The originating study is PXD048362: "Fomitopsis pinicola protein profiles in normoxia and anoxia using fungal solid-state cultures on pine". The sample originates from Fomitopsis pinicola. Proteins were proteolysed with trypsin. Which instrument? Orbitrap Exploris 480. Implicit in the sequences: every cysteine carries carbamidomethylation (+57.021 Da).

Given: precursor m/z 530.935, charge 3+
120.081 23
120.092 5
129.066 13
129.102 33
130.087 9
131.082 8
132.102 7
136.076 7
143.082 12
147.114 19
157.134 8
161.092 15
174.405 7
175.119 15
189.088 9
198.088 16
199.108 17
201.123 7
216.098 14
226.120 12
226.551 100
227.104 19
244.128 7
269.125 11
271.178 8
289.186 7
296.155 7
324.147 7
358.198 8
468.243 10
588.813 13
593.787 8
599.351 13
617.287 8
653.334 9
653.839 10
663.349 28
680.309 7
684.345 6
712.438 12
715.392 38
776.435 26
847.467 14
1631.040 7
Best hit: TSPEFADKPWVGTR - 0.90
Mods: none
Monoisotopic mass: 1589.7838 Da
Backbone bonds with an ion: 5 of 13
Protein: FAD dependent oxidoreductase domain-containing protein (FOMPIDRAFT_1143829, S8EC61)
Fragment annotation:
* 120.081 = immonium F
* 161.092 = a2
* 175.119 = y1
* 189.088 = b2
* 358.198 = y6^2
* 468.243 = y12^3
* 588.813 = y10^2
* 653.334 = y11^2
* 653.839 = y11^2 M+1
* 715.392 = y6
Probable co-eluting peptide: AGSALNLM(ox)AAK [z=2] - b2 129.066, y1 147.114, b3 216.098, y3 289.186, y6 663.349, y7 776.435